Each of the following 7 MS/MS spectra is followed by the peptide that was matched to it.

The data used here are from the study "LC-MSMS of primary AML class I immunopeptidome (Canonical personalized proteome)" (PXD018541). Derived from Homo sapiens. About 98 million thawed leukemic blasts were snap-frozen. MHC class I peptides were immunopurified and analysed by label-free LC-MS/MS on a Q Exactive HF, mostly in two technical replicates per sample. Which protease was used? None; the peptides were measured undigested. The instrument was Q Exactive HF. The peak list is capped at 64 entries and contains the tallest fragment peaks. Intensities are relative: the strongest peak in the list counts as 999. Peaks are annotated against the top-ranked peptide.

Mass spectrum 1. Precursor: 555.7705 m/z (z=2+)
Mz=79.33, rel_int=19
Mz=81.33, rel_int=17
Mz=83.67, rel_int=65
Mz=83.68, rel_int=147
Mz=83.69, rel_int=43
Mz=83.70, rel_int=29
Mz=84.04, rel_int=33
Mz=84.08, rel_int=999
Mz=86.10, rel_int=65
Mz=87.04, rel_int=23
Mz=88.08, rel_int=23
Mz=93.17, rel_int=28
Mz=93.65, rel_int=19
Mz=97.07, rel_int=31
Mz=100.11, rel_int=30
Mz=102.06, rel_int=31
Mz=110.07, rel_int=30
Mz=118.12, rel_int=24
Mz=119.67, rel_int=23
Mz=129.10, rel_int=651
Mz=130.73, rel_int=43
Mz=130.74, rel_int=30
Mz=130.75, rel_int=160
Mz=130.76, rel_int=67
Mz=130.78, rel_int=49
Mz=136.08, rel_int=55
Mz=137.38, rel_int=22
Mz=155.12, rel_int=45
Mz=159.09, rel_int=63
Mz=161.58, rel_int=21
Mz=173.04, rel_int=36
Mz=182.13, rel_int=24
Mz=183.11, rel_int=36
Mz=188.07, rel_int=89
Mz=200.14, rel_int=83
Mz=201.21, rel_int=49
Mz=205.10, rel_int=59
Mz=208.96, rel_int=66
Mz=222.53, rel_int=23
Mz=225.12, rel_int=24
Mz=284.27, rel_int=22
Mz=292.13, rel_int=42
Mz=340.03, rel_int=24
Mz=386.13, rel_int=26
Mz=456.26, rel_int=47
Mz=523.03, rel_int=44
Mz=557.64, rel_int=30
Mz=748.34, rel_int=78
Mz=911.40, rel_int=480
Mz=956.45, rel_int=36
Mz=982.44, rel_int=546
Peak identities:
y1 +W: 205.10
y2 +S: 292.13
y6: 748.34
y7 +Y: 911.40
y8 +A: 982.44
b2 +KA: 200.14
b2-H2O: 182.13
b2-NH3: 183.11
immonium E-H2O: 84.04
immonium K-NH3: 84.08
immonium E: 102.06
immonium Y: 136.08
immonium W: 159.09
Putative IDs:
#1 KAYGRNESW: 0.99

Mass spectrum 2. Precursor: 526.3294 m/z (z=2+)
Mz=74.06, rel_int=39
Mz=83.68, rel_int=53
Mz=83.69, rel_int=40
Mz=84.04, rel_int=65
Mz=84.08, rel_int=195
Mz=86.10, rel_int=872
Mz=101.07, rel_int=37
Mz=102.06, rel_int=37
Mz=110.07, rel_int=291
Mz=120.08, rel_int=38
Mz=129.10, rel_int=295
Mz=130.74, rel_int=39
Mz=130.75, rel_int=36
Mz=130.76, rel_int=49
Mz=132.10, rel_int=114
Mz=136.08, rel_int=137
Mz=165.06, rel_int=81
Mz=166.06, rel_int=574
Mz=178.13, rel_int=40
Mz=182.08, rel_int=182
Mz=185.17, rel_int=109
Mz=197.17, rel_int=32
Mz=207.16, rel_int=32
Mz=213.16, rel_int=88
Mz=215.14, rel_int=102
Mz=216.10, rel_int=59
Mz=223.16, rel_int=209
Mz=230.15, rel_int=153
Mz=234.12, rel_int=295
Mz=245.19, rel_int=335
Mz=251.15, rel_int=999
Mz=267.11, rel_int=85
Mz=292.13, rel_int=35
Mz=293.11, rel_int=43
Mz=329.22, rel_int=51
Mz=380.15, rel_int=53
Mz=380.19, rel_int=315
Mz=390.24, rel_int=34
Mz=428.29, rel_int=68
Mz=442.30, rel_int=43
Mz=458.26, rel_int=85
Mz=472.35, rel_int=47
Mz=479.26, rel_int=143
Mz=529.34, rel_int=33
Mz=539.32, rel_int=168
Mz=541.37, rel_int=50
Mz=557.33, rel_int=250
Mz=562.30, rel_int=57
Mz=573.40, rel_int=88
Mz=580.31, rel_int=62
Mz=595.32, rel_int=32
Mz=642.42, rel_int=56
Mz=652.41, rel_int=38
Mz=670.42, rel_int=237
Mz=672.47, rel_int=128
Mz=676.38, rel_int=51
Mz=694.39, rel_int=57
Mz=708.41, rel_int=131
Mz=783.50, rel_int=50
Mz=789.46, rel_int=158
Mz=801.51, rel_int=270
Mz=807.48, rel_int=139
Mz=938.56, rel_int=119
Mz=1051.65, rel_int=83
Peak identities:
y1 +L: 132.10
y2 +L: 245.19
y4 +KV: 472.35
y5 +T: 573.40
y6 +V: 672.47
y7 +E: 801.51
y8 +H: 938.56
b2 +IH: 251.15
b3 +E: 380.19
b4 +V: 479.26
b5 +T: 580.31
b6 +K: 708.41
b7 +V: 807.48
y7-H2O: 783.50
b5-H2O: 562.30
b7-H2O: 789.46
a2: 223.16
p: 1051.65
internal VL-CO: 185.17
internal VL: 213.16
internal TK: 230.15
internal HE: 267.11
internal VTK: 329.22
internal VTKV: 428.29
internal TKVL: 442.30
internal EVTK: 458.26
immonium T: 74.06
immonium E-H2O: 84.04
immonium K-NH3: 84.08
immonium L/I: 86.10
immonium E: 102.06
immonium H: 110.07
Putative IDs:
#1 IHEVTKVLL: 0.99

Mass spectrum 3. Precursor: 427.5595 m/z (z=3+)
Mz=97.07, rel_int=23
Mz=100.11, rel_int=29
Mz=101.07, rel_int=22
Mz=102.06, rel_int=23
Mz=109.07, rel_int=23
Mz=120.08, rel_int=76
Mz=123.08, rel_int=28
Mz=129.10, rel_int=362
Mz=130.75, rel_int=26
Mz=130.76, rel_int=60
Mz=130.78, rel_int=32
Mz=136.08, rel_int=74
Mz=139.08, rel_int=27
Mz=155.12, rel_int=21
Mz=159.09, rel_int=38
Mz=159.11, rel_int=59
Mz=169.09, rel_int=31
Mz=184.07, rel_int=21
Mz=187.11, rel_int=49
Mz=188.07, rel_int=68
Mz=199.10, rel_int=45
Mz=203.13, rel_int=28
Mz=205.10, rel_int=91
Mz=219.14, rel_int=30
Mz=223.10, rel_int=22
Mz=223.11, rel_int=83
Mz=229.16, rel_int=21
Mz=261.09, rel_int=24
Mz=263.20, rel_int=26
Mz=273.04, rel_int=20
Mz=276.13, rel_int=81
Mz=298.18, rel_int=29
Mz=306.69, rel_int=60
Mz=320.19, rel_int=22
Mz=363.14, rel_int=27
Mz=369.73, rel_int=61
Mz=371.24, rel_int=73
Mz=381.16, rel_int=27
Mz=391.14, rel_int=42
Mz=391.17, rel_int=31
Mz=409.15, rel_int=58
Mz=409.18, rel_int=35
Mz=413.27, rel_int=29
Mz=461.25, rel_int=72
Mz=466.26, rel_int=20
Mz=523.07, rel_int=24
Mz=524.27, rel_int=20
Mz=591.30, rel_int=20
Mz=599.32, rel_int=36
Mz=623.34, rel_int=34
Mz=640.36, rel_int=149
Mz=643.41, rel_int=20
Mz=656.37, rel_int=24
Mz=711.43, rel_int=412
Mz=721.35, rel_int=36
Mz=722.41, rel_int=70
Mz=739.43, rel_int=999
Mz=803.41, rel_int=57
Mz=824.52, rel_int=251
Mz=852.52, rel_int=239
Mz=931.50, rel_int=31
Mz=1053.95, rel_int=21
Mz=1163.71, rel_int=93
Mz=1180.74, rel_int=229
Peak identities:
y1 +W: 205.10
y2 +A: 276.13
y4 +GK: 461.25
y7 +ENV: 803.41
y8 +K: 931.50
y8++: 466.26
y10++ +SY: 591.30
b2 +VS: 187.11
b6: 721.35
a2: 159.11
immonium E: 102.06
immonium Y: 136.08
immonium W: 159.09
Putative IDs:
#1 VSYKENVGKAW: 0.90

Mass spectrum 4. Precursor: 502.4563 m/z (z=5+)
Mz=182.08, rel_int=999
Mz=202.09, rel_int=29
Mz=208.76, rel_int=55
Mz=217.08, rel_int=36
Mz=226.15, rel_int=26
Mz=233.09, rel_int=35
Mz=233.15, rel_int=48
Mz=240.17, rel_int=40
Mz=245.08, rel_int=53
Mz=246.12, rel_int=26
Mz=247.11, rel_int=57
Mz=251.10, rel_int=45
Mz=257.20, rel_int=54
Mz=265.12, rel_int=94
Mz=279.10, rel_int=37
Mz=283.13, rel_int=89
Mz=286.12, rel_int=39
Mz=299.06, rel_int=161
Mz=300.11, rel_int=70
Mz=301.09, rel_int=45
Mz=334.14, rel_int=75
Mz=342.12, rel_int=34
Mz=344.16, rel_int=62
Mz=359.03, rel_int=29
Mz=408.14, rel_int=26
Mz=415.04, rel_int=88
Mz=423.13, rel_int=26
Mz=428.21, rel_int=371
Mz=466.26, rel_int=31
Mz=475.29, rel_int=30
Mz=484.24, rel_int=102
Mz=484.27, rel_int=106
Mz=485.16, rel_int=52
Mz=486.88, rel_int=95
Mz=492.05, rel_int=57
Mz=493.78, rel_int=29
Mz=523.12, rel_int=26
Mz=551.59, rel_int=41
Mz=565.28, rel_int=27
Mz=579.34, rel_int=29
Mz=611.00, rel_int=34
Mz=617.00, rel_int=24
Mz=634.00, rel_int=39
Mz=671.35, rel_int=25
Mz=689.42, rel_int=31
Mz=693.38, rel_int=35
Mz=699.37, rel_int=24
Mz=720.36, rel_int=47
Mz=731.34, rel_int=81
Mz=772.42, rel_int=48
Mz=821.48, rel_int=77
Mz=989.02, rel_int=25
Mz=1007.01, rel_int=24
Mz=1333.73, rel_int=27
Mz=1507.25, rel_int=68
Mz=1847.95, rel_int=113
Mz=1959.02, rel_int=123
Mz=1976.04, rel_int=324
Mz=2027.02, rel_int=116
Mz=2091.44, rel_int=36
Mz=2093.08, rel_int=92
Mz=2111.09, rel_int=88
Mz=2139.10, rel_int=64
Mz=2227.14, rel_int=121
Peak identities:
y1 +Y: 182.08
y2 +T: 283.13
b2 +KK: 257.20
b5 +GQH: 579.34
b6 +N: 693.38
b7 +K: 821.48
b8++ +K: 475.29
b16: 1976.04
b17 +Y: 2139.10
y2-H2O: 265.12
b2-NH3: 240.17
b16-NH3: 1959.02
internal EYD: 408.14
Putative IDs:
#1 KKGQHNKKFKSKEYDEYSTY: 0.90

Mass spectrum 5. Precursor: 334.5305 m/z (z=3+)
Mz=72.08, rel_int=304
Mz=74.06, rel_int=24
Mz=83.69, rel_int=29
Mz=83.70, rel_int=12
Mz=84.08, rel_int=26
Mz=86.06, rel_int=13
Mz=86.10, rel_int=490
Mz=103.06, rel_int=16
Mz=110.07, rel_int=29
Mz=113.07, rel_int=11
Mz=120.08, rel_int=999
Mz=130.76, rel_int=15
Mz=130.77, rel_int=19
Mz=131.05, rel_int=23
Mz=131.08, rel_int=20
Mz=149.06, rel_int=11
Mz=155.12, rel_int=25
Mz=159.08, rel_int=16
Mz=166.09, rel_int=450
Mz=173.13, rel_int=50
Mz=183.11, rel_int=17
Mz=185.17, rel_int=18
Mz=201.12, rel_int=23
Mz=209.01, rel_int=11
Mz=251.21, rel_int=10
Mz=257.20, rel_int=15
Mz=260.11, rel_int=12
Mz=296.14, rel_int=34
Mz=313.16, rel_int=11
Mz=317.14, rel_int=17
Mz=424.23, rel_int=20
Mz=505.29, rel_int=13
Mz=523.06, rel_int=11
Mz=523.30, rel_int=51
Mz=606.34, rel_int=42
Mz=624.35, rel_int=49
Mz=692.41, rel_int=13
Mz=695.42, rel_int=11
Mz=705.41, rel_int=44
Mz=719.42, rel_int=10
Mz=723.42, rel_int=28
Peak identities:
y1 +F: 166.09
b2 +GT: 159.08
b3 +H: 296.14
b4 +K: 424.23
b5 +V: 523.30
b6 +T: 624.35
b7 +V: 723.42
b5-H2O: 505.29
b6-H2O: 606.34
b7-H2O: 705.41
a2: 131.08
a7: 695.42
internal VT-CO: 173.13
internal VT-H2O: 183.11
internal VT: 201.12
immonium V: 72.08
immonium T: 74.06
immonium K-NH3: 84.08
immonium L/I: 86.10
immonium H: 110.07
immonium F: 120.08
Putative IDs:
#1 GTHKVTVLF: 0.99

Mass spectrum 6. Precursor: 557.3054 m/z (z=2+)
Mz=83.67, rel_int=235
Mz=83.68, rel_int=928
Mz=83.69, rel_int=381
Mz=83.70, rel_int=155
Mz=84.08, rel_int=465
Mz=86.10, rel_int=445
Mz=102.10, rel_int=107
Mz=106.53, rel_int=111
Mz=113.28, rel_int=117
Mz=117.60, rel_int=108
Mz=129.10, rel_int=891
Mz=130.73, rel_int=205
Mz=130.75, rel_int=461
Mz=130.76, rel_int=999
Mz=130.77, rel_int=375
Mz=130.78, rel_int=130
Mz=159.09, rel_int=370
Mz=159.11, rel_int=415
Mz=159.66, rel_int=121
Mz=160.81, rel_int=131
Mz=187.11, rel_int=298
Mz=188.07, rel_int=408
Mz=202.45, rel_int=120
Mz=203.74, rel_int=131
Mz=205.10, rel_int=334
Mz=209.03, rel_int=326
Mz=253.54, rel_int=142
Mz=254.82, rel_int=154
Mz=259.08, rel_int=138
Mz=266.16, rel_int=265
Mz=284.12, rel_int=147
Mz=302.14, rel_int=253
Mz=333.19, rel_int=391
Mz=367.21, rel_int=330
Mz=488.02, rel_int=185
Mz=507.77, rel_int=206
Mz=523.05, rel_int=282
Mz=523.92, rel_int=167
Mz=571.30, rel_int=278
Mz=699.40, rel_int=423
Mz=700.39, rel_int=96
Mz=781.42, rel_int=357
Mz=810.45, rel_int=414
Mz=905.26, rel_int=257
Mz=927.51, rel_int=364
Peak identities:
y1 +W: 205.10
y2 +K: 333.19
y4 +TH: 571.30
y5 +K: 699.40
y7 +DI: 927.51
y8++ +S: 507.77
b2 +VS: 187.11
b3 +D: 302.14
b7: 781.42
b3-H2O: 284.12
a2: 159.11
internal KTH: 367.21
immonium K-NH3: 84.08
immonium L/I: 86.10
immonium W: 159.09
Putative IDs:
#1 VSDIKTHKW: 0.99

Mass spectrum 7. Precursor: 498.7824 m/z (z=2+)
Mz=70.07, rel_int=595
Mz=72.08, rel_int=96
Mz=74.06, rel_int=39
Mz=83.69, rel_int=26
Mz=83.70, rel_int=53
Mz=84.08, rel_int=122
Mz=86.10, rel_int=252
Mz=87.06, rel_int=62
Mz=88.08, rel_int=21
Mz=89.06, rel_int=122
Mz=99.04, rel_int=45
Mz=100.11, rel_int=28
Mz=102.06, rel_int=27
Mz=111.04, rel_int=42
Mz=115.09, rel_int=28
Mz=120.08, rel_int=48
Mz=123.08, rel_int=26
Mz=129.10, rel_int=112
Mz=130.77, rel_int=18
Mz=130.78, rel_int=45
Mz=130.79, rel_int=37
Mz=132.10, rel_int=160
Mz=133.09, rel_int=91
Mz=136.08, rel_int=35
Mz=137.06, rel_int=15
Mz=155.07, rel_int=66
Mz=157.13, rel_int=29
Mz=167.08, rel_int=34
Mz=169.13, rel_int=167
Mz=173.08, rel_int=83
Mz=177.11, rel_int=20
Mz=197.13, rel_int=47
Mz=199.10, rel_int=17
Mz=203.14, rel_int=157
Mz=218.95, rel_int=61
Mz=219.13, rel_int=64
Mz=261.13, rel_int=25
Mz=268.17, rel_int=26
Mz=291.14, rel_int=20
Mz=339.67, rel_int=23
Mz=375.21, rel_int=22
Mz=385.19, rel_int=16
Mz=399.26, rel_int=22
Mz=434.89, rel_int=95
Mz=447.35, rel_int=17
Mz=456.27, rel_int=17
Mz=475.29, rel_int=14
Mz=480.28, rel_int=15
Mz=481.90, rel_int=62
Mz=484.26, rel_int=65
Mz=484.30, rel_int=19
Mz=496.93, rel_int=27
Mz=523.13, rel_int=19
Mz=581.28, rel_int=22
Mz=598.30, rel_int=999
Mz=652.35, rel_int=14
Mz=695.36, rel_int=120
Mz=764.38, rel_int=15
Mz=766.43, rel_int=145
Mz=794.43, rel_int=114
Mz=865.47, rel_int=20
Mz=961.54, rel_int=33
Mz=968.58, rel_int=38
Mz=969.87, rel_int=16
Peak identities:
y1 +L: 132.10
y2 +A: 203.14
y4 +PV: 399.26
b3 +NRN: 385.19
b4 +V: 484.26
b5 +N: 598.30
b6 +P: 695.36
b7 +V: 794.43
b8 +A: 865.47
b5-NH3: 581.28
b5-NH3++: 291.14
b6-NH3++: 339.67
a1: 87.06
a4: 456.27
a7: 766.43
internal PV-CO: 169.13
internal PV: 197.13
internal PVA: 268.17
immonium P: 70.07
immonium V: 72.08
immonium L/I: 86.10
Putative IDs:
#1 NRNVNPVAL: 0.99